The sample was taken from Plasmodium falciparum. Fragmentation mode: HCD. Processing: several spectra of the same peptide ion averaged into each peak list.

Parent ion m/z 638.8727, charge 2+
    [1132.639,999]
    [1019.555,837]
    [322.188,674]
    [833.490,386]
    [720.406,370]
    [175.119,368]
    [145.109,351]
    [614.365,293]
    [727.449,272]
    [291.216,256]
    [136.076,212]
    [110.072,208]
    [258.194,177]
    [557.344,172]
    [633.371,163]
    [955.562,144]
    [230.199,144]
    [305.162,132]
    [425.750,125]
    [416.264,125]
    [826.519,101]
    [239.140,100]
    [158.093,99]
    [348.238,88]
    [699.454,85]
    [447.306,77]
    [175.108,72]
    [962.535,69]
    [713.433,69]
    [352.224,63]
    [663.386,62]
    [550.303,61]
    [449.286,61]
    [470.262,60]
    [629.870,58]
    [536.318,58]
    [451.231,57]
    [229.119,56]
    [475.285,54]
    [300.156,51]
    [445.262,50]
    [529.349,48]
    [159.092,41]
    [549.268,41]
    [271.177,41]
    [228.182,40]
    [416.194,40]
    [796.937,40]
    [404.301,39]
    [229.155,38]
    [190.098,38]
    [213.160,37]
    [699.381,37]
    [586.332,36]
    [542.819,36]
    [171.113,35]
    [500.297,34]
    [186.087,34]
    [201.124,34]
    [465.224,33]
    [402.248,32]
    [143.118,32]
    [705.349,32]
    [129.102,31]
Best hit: [+144.1021]-LGELGLVEFR
Confidence in the match: firm
Formula: C56[13C]3H97N14[15N]O16; Intensity explained: 61%; Bond coverage: 9 of 9
Identified fragments:
143.118,internal LG-CO
145.109,cleaved tag
158.093,y1-NH3
171.113,internal LG
175.119,y1
201.124,internal VE-CO
213.160,internal LV
229.119,internal VE
230.199,a1
258.194,b1
300.156,internal GEL
305.162,y2-NH3
322.188,y2
416.264,a3
451.231,y3
529.349,a4
550.303,y4
557.344,b4
614.365,b5
629.870,prec-H2O^2
663.386,y5
699.454,a6
720.406,y6
727.449,b6
826.519,b7
833.490,y7
955.562,b8
962.535,y8
1019.555,y9